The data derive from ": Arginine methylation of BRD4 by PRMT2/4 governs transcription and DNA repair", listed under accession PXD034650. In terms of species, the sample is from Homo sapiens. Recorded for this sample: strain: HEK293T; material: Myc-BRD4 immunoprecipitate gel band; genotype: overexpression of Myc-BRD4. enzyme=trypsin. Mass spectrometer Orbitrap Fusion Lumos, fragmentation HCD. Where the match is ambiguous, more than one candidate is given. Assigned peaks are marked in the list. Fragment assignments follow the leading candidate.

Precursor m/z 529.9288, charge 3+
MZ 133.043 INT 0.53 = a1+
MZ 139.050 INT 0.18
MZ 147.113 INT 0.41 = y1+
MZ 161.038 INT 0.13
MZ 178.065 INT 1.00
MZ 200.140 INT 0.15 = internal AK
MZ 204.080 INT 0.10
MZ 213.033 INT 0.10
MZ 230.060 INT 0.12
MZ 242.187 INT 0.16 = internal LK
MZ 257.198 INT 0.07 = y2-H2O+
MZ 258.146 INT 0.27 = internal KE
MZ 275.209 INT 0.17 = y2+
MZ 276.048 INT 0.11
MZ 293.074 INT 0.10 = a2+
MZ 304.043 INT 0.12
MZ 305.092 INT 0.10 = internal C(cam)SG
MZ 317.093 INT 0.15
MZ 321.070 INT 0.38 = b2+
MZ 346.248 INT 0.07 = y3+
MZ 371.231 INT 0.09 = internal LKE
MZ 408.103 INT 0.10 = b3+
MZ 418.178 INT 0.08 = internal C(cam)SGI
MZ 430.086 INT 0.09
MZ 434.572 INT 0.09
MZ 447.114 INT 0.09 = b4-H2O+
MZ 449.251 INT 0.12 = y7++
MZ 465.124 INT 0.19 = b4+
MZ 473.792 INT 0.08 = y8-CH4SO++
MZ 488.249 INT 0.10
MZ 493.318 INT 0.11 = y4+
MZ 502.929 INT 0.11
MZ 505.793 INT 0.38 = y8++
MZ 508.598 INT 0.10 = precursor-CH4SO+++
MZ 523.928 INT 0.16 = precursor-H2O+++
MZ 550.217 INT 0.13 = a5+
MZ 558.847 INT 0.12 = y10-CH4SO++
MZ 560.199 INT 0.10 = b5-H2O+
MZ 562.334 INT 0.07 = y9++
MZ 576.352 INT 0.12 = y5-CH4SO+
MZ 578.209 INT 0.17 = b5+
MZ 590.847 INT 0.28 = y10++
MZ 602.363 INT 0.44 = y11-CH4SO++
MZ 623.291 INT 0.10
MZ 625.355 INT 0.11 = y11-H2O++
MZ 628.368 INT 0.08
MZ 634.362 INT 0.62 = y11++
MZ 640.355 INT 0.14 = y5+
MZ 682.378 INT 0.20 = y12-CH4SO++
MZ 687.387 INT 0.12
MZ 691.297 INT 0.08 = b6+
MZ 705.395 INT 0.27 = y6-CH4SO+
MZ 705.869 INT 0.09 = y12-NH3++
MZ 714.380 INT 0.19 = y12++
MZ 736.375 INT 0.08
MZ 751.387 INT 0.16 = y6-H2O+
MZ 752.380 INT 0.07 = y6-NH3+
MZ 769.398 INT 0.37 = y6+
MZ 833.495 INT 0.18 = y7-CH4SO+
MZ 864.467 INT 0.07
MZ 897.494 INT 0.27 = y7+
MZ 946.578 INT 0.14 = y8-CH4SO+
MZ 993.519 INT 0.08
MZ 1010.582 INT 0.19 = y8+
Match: C(cam)C(cam)SGILKEM(ox)FAKK
How sure: high, 99%
Other candidates: none
Modified residues: carbamidomethylation on C1, carbamidomethylation on C2 and oxidation on M9
Molecular formula: C67H114N18O20S3
Theoretical neutral mass: 1586.7619 Da
Error: +1.7 ppm
Explained intensity: 74%
Backbone bonds with an ion: 12 of 12
Species: Homo sapiens
Neutral mass: 1586.765 Da